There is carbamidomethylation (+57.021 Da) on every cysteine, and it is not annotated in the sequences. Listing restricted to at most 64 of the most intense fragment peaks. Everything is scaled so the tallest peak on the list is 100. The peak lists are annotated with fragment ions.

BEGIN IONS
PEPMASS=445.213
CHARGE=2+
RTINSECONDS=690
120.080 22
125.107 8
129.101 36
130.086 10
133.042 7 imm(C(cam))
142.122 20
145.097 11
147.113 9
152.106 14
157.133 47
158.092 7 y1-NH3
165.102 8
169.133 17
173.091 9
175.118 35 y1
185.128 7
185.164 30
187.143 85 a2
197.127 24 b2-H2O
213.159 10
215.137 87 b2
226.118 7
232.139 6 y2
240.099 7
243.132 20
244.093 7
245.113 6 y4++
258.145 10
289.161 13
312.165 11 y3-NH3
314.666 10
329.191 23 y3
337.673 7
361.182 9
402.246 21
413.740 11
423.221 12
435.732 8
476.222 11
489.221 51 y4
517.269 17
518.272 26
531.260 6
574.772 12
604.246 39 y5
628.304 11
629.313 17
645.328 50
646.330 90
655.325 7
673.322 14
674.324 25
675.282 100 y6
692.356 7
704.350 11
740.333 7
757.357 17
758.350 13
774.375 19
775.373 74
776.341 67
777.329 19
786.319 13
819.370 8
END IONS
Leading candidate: LTADCPGR
P(correct): 99%
Modifications: only the fixed ones
Bond coverage: 6 of 7
Protein match: Protein gfi-3 (gfi-3, Q93903)
Position in protein: 787-794
Protein's organism: Caenorhabditis elegans
Precursor neutral mass: 888.411 Da
Residues the ladder does not order: L1-T2

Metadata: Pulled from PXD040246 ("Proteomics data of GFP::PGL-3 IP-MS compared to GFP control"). This one is from Caenorhabditis elegans. Recorded for this sample: material: embryos; treatment: heat stress (26 °C); extract: GFP-Trap immunoprecipitation. The proteins had been digested by trypsin. Setup: Orbitrap Exploris 480, HCD.